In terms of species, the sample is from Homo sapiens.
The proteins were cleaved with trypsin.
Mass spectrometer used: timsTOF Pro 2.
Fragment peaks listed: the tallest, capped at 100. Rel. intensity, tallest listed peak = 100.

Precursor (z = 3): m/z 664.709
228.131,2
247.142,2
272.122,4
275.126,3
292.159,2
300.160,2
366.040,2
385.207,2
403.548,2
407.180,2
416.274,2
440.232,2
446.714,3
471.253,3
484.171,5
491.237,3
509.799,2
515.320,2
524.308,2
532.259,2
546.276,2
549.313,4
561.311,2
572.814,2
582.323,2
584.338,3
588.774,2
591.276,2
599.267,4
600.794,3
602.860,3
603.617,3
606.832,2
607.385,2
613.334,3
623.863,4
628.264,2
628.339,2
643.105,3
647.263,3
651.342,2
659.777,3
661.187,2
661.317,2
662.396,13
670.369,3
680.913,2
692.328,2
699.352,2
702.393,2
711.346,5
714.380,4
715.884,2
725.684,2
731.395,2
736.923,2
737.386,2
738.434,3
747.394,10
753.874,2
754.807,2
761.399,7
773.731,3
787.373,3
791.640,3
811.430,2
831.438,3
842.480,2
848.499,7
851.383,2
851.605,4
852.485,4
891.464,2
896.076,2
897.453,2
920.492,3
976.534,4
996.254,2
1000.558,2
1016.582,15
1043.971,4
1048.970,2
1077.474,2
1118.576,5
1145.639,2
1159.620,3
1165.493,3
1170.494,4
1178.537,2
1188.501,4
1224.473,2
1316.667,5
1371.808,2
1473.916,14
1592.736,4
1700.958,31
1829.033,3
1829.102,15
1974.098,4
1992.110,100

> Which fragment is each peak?
y4 (515.320), y5 (662.396), y7 (848.499), y9 (1016.582), y13++ (736.923), y15 (1700.958), y16 (1829.033), b2 (292.159), b3 (407.180), b6 (747.394), b8 (976.534), b10++ (572.814), y15-NH3++ (842.480), b7-NH3 (831.438), precursor (1992.110), KDIN internal (471.253)

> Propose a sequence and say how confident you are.
YKDINITKPASVFVQLR
Estimated probability: 0.99